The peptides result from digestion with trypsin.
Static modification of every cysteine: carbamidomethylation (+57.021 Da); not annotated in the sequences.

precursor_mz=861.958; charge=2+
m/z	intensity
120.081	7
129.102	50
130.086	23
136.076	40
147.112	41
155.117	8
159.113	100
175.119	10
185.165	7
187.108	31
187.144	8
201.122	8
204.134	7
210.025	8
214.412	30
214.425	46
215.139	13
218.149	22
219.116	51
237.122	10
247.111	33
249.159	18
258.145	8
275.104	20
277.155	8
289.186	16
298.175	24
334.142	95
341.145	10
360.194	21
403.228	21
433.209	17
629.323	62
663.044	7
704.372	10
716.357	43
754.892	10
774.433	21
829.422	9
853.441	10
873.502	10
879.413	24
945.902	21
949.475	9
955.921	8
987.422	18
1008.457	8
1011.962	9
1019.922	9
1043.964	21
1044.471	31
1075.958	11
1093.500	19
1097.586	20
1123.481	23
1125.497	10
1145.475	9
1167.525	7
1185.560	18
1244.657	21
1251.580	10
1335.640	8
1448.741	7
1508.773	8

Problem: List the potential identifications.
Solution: LTTYFSHVKEELQK
Probability correct: 99%

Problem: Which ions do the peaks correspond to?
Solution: 120.08: imm(F), 129.10: y1-H2O, 130.09: y1-NH3, 136.08: imm(Y), 147.11: y1, 187.14: a2, 215.14: b2, 258.15: y2-NH3, 298.18: b3-H2O, 704.37: y11++, 716.36: b12-NH3++, 754.89: y12++, 774.43: y6, 853.44: p-NH3++, 873.50: y7, 949.48: b8, 1097.59: y9, 1244.66: y10, 1335.64: b11, 1448.74: b12, 1508.77: y12

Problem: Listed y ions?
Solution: y1, y6, y7, y9, y10, y11 and y12.

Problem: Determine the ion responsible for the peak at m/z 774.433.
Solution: m/z 774.433 is assigned as y6, that is, the last 6 residues (KEELQK), charge 1+.